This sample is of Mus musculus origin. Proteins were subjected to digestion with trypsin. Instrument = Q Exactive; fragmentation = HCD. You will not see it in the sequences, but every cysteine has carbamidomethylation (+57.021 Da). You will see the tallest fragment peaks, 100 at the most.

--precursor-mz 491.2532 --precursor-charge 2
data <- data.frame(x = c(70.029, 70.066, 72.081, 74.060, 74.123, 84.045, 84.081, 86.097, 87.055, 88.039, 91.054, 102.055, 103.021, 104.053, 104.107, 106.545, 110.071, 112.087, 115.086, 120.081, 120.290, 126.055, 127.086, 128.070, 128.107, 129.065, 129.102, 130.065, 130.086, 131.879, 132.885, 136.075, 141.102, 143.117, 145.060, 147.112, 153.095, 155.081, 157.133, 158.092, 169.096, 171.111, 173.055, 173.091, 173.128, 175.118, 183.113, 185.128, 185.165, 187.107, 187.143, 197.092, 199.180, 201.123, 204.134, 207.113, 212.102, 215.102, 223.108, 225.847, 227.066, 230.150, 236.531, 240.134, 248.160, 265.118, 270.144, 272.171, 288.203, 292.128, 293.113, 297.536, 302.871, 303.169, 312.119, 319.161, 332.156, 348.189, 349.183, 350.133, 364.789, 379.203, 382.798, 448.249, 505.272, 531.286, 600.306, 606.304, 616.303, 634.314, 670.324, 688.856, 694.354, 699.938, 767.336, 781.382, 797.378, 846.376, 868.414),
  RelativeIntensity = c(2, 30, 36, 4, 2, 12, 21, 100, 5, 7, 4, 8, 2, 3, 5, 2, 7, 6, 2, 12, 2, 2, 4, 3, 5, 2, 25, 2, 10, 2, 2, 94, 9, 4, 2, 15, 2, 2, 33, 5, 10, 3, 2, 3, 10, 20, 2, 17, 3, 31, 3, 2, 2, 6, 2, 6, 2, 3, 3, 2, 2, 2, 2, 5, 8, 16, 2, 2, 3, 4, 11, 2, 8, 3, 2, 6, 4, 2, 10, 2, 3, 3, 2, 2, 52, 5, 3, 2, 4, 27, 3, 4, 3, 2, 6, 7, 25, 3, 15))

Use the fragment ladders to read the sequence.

Given a precursor m/z of 491.2532 and a charge of 2+, the neutral mass equals 980.492 Da.

y series, C-terminal residue first, counted from water plus a proton (19.018):
y1 175.118: +156.100 = R
y3 349.183: +174.065 = perhaps S + S
y4 448.249: +99.066 = V
y5 505.272: +57.023 = G
y6 634.314: +129.042 = E
y7 797.378: +163.064 = Y
y8 868.414: +71.036 = A
Remainder from the last y ion to MH+: 113.09 = L/I

b ions in order from the N-terminus, measured from a proton (1.007):
b2 185.128: +184.121 = a gap that fits A + L/I (order open)
b3 348.189: +163.061 = Y

That gives LAYEGV[174.065]R; these steps do not settle the rest. I and L are not distinguished.

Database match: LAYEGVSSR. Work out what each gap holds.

174.065 Da is SS, whose residues add up to 174.064.
Peptide mass: 980.493 Da (calculated).

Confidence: secure, 99%
Peak labels: 175.118 y1 | 349.183 y3 | 448.249 y4 | 505.272 y5 | 634.314 y6 | 797.378 y7 | 868.414 y8 | 185.128 b2 | 348.189 b3 | 158.092 y1-NH3 | 332.156 y3-NH3 | 616.303 y6-H2O | 157.133 a2 | 169.096 int. VS-H2O | 187.107 int. VS | 265.118 int. YE-CO | 293.113 int. YE | 350.133 int. YEG | 72.081 imm V | 84.045 imm E-H2O | 86.097 imm L/I | 102.055 imm E | 112.087 imm R-NH3 | 136.075 imm Y